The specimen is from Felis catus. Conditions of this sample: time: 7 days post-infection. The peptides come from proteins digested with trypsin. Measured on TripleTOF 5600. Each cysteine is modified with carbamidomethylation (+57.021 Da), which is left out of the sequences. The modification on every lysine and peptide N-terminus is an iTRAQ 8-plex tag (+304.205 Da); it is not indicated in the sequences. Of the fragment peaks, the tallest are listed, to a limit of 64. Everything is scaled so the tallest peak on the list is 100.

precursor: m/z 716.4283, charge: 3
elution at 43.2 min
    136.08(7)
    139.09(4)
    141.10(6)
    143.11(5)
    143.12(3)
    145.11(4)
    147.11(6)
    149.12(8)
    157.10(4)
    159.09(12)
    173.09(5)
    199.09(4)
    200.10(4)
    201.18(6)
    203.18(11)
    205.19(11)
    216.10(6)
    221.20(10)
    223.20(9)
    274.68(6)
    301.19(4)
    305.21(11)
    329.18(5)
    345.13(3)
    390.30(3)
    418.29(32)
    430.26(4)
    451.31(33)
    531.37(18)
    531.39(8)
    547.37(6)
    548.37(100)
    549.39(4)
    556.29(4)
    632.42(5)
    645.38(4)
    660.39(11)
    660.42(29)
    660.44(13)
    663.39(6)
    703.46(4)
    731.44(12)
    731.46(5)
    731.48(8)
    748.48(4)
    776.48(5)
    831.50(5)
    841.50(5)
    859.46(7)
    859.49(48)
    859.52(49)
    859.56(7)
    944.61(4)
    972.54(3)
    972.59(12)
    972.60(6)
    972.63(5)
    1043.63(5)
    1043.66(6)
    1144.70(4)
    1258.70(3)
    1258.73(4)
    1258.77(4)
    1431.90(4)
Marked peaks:
ion	m/z
y1 +K	451.31
y2 +P	548.37
y2^2	274.68
y3 +D	663.39
y4 +I	776.48
b1 +L	418.29
b2 +L	531.37
b3 +E	660.42
b4 +A	731.46
b5 +Q	859.52
b6 +I	972.60
b7 +A	1043.63
b8 +T	1144.70
b10 +GG	1258.73
y3-18	645.38
b5-18	841.50
a1	390.30
a3	632.42
a4	703.46
internal TGG	216.10
internal TGGI	329.18
Best match: LLEAQIATGGIIDPK
Assignment confidence: 99%
Mods: only the fixed ones | Molecular formula: C83[13C]14H167N23[15N]2O28 | Calculated mass: 2146.2823 Da | Backbone bonds with an ion: 13 of 14 | Protein: SH3 domain-containing protein (DSP, A0ABI7XPD1) | Residues whose order the peaks leave open: none